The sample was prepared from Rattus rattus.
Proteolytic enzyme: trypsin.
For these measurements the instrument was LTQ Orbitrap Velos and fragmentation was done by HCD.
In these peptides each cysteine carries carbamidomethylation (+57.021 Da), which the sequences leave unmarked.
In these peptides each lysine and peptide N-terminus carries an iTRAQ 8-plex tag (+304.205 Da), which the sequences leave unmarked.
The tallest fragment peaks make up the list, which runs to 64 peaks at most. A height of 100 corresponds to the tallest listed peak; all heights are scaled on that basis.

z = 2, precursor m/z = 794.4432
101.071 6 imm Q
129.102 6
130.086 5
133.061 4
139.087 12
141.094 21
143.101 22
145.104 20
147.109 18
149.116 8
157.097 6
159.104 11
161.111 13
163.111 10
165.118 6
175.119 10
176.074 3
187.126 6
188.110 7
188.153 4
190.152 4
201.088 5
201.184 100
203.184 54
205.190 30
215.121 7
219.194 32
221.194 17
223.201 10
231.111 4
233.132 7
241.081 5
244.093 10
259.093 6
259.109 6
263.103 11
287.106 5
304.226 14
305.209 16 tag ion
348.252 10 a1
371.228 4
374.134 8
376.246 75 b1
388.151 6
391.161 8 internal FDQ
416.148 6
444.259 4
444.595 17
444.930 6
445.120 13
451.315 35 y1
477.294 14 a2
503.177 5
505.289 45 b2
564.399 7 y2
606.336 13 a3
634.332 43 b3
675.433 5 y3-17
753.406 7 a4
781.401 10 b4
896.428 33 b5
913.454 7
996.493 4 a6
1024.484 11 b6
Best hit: AEEFDQIK (very strong)
Modified residues: only the fixed ones
Formula: C57[13C]14H114N16[15N]2O22
Intensity explained: 36%
Bonds covered: 7 of 7
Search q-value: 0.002
Source protein: Activating signal cointegrator 1 complex subunit 3 (Ascc3, F1LPQ2)
Position in protein: 1019-1026
Neutral mass: 1586.872 Da
Residues whose order the peaks leave open: none